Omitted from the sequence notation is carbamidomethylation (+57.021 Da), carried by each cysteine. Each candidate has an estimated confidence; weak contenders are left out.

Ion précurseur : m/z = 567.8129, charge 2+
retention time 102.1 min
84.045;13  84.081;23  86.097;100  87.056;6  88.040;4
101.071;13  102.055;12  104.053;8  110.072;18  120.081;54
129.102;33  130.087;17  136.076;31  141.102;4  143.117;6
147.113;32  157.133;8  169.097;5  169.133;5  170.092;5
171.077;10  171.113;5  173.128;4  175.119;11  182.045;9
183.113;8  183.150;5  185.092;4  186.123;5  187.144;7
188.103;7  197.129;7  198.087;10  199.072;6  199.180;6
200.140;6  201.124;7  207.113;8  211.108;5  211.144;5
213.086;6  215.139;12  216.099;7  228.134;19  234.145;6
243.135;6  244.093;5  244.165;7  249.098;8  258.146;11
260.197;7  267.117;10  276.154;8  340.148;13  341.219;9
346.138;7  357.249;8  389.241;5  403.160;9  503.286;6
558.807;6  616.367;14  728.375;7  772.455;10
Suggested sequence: QSFGVLNIEK - almost certain, 99%
Modified residues: none
Elemental formula: C51H83N13O16
Theoretical neutral mass: 1133.6081 Da
Matched intensity: 63%
Cleavages seen: 7 of 9
Protein: DsbC domain-containing protein (CELE_ZK795.2, O62520)
Organism: Caenorhabditis elegans
Annotation:
84.045;13 [immonium E-H2O]  84.081;23 [immonium K-NH3]  86.097;100 [immonium L/I]  87.056;6 [immonium N]  88.040;4 [?]
101.071;13 [a1]  102.055;12 [immonium E]  104.053;8 [?]  110.072;18 [?]  120.081;54 [immonium F]
129.102;33 [y1-H2O]  130.087;17 [y1-NH3]  136.076;31 [?]  141.102;4 [?]  143.117;6 [?]
147.113;32 [y1]  157.133;8 [?]  169.097;5 [?]  169.133;5 [?]  170.092;5 [?]
171.077;10 [?]  171.113;5 [?]  173.128;4 [?]  175.119;11 [?]  182.045;9 [?]
183.113;8 [?]  183.150;5 [?]  185.092;4 [?]  186.123;5 [?]  187.144;7 [?]
188.103;7 [a2]  197.129;7 [?]  198.087;10 [b2-H2O]  199.072;6 [b2-NH3]  199.180;6 [?]
200.140;6 [int LN-CO]  201.124;7 [?]  207.113;8 [?]  211.108;5 [?]  211.144;5 [?]
213.086;6 [?]  215.139;12 [int IE-CO]  216.099;7 [b2]  228.134;19 [int LN]  234.145;6 [?]
243.135;6 [int IE]  244.093;5 [?]  244.165;7 [?]  249.098;8 [?]  258.146;11 [y2-H2O]
260.197;7 [?]  267.117;10 [?]  276.154;8 [y2]  340.148;13 [?]  341.219;9 [int LNI]
346.138;7 [b3-NH3]  357.249;8 [?]  389.241;5 [y3]  403.160;9 [b4-NH3]  503.286;6 [y4]
558.807;6 [prec-H2O^2+]  616.367;14 [y5]  728.375;7 [b7-H2O]  772.455;10 [y7]

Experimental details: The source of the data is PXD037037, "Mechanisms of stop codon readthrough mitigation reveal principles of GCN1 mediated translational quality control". Organisms in this study: Caenorhabditis elegans and Homo sapiens. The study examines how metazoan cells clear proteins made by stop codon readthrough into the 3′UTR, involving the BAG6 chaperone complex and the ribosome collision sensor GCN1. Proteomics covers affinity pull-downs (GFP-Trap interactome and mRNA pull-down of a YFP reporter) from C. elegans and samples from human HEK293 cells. Proteolysis: trypsin. Mass spectrometer: Q Exactive HF. Fragmentation method: HCD.